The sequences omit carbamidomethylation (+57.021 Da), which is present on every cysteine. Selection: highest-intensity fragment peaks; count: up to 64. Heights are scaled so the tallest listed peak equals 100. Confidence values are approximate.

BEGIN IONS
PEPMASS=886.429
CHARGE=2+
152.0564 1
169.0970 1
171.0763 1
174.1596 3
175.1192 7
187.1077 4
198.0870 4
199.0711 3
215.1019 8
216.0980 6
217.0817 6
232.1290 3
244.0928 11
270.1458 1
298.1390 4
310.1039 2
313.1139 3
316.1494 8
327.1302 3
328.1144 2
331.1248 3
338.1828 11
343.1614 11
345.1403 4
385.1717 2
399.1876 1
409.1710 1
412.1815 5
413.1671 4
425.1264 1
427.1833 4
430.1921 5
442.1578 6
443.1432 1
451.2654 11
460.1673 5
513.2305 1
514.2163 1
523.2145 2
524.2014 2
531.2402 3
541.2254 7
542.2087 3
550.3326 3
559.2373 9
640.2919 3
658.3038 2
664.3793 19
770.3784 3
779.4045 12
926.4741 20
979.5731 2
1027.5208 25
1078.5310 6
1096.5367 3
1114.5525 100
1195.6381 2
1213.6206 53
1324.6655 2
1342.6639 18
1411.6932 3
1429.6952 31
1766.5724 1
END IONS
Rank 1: VDQSEVSTFDNVIYR
Estimated confidence: high, 99%
PTMs: none; Molecular formula: C77H118N20O28; Theoretical neutral mass: 1770.8424 Da; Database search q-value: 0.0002; Measured neutral mass: 1770.843 Da
Interpreted peaks: y1 (175.12) | a2 (187.11) | QS-H2O internal (198.09) | SE-H2O internal (199.07) | b2 (215.10) | QS internal (216.10) | SE internal (217.08) | DQ internal (244.09) | SEV-H2O internal (298.14) | DQS-H2O internal (313.11) | SEV internal (316.15) | QSE-H2O internal (327.13) | DQS internal (331.12) | y2 (338.18) | b3 (343.16) | QSE internal (345.14) | b4-H2O (412.18) | b4-NH3 (413.17) | b4 (430.19) | y3 (451.27) | DQSE internal (460.17) | a5 (531.24) | b5-H2O (541.23) | b5-NH3 (542.21) | y4 (550.33) | b5 (559.24) | b6-H2O (640.29) | b6 (658.30) | y5 (664.38) | y13-H2O^2 (770.38) | y6 (779.40) | y7 (926.47) | y8 (1027.52) | y9-H2O (1096.54) | y9 (1114.55) | y10 (1213.62) | y11 (1342.66) | y12-H2O (1411.69) | y12 (1429.70)

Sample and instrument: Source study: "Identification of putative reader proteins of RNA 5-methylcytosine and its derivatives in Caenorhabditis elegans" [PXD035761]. Biological source: Caenorhabditis elegans. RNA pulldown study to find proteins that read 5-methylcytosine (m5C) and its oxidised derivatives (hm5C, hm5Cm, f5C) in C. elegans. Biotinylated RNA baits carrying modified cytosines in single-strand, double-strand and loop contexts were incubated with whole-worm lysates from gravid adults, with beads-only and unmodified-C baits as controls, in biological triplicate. Conditions of this sample: material: whole worm lysate, RNA bait pulldown; time: gravid adult; medium: NGM plates with E. coli HB101. The proteins were cleaved with trypsin. MS used: Q Exactive. Where isotope peaks gave a fragment's charge, it was converted to its singly charged m/z.